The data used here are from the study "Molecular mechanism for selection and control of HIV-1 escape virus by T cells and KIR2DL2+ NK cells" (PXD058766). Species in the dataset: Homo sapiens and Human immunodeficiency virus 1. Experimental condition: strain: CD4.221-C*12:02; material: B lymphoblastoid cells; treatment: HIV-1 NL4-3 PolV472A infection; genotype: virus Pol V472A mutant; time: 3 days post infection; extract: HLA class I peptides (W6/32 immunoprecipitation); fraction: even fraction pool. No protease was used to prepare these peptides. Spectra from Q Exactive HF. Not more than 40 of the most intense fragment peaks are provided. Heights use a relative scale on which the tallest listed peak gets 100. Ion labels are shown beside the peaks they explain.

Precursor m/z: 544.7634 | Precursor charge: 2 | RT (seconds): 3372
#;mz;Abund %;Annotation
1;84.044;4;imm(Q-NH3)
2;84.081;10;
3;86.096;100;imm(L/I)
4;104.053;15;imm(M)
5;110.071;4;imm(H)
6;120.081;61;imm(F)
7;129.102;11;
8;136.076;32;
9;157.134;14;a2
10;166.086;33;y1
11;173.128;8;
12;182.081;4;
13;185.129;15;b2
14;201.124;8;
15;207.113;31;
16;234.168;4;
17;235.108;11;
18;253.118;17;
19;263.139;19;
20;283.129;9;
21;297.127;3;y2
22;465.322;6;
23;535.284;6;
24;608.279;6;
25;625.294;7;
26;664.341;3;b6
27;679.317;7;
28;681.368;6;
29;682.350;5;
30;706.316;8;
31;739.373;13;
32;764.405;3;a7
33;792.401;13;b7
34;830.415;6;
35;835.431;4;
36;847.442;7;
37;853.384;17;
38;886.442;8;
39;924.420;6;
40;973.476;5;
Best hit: IAIDHNQMF
Confidence: high, 99%
Formula: C48H73N13O14S
Theoretical neutral mass: 1087.5121 Da
Intensity explained: 49%
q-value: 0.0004
Protein match: Endoplasmic reticulum-Golgi intermediate compartment protein 2 (ERGIC2, Q96RQ1)
Protein positions: 239-247
Species: Homo sapiens
Residues whose order the peaks leave open: I1-A2, I3-N6